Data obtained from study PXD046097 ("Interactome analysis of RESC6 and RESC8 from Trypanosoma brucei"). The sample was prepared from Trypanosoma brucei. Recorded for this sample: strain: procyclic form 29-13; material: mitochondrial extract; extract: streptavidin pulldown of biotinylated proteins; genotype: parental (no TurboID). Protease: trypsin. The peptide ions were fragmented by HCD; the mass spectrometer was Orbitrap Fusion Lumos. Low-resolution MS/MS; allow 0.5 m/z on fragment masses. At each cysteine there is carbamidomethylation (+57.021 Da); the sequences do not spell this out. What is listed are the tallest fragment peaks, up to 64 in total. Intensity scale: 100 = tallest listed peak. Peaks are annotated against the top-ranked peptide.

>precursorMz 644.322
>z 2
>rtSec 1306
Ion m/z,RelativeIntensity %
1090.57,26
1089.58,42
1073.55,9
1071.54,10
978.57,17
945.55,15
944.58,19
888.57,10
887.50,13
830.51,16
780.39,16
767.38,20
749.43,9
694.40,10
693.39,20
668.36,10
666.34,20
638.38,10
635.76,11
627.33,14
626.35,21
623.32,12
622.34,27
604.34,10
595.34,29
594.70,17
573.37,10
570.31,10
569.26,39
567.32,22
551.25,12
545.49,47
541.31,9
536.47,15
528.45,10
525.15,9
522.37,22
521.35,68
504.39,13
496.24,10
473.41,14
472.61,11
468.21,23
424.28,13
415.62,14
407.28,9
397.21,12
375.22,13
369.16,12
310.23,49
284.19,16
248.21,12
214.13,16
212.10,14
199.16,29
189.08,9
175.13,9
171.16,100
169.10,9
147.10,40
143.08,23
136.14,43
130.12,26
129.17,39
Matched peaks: 147.10 is y1+, 310.23 is y2+, 424.28 is y3+, 521.35 is y4+, 622.34 is y5+, 693.39 is y6+, 830.51 is y7+, 473.41 is y8++, 1089.58 is y10+, 545.49 is y10++, 199.16 is b2+, 595.34 is b6+, 666.34 is b7+, 767.38 is b8+, 978.57 is b10+, 129.17 is y1-H2O+, 604.34 is y5-H2O+, 1071.54 is y10-H2O+, 749.43 is b8-H2O+, 171.16 is a2+, 567.32 is a6+, 638.38 is a7+, 136.14 is imm. Y, 522.37 is y4+ isotope, 623.32 is y5+ isotope, 694.40 is y6+ isotope, 1090.57 is y10+ isotope
Candidate peptides:
#1 VVGSDHATPNYK (confident, 99%)
PTMs: none
Molecular formula: C56H86N16O19
Explained intensity: 59%
Cleavages seen: 9 of 11
Measured neutral mass: 1286.629 Da
Order not fixed by the main ion series: G3-S4